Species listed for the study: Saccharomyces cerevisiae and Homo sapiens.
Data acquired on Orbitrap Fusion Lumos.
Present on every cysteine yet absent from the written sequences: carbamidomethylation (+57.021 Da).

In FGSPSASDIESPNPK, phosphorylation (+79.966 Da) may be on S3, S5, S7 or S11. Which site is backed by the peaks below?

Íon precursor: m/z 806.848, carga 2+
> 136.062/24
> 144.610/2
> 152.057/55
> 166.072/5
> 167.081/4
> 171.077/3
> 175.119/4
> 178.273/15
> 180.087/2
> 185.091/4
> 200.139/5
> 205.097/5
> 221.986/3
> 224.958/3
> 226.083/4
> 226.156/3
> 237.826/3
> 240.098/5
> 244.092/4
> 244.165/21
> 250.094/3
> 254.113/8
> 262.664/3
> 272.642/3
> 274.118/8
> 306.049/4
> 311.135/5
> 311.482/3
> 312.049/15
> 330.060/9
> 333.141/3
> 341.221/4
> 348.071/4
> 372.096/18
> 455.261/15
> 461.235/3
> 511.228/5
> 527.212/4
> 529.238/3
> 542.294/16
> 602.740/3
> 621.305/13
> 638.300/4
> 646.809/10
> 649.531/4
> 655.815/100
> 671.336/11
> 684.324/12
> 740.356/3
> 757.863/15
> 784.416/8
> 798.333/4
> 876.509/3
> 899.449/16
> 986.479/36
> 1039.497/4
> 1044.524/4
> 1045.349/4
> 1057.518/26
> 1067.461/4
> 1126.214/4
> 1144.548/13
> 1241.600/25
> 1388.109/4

Position of the modification: S3. Written out: FGS[Phospho]PSASDIESPNPK. ion(s): b3 at 372.096, y12^2 at 621.305 and y12 at 1241.600 | fits: S3 | does not fit: S5. Ion evidence (y9 at 986.479, y10 at 1057.518 and y12 at 1241.600) fits S3, not S7. S3 accounts for y9 at 986.479, y10 at 1057.518 and y12 at 1241.600, which S11 cannot do.

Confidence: 99%
Ions assigned:
655.82,y13-H3PO4^2
986.48,y9
1057.52,y10
1241.60,y12
244.17,y2
372.10,b3
899.45,y8
542.29,y5
757.86,precursor-H3PO4^2
455.26,y4
621.31,y12^2
1144.55,y11
684.32,y14-H3PO4^2
671.34,y6
784.42,y7
274.12,b3-H3PO4
205.10,b2
798.33,precursor-NH3^2
167.08,internal PS-H2O
1039.50,y10-H2O
185.09,internal PS
529.24,b6-H3PO4
226.16,y2-H2O